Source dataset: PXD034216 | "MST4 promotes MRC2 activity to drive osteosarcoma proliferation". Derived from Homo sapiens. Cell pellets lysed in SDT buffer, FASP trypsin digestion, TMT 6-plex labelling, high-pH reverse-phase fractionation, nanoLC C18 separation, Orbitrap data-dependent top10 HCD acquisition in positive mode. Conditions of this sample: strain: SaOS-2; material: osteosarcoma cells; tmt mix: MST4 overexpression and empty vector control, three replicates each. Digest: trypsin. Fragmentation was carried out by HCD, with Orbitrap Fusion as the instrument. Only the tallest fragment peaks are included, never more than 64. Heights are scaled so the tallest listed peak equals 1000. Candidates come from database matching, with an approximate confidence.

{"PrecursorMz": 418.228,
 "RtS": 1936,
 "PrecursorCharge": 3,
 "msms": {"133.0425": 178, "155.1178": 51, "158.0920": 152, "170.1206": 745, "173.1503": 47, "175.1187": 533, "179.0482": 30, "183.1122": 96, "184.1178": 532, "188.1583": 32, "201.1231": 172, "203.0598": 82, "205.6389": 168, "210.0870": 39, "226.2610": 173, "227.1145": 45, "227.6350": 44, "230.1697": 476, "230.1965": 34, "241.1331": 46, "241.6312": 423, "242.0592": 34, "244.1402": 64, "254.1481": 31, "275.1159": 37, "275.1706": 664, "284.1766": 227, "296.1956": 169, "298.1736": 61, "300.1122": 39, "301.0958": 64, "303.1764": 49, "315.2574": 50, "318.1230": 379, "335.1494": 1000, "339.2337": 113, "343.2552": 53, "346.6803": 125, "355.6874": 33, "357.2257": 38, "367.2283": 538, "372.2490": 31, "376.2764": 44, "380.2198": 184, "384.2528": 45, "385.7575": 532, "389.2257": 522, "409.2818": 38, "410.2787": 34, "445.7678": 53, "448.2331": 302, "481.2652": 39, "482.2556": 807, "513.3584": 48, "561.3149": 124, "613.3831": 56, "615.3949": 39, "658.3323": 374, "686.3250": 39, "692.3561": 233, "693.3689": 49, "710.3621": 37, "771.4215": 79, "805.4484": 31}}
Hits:
* [TMT6plex]-HDLD[Dehydrated]LIC[Carbamidomethyl]R, probability 0.90
Modified residues: a TMT 6/10/11-plex tag on the N-terminus, dehydration on D4 and carbamidomethylation on C7; Chemical formula: C51[13C]4H90N15[15N]O15S; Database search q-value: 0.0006; Precursor neutral mass: 1251.662 Da
Matched peaks:
- 133.0425: Imm-C(cam)
- 158.0920: y1-NH3
- 175.1187: y1
- 184.1178: b1(2+)
- 230.1697: whole tag
- 241.6312: b2(2+)
- 298.1736: b3(2+)
- 318.1230: y2-NH3
- 335.1494: y2
- 339.2337: a1
- 346.6803: b4(2+)
- 367.2283: b1
- 448.2331: y3
- 482.2556: b2
- 561.3149: y4
- 658.3323: y5
- 692.3561: b4
- 771.4215: y6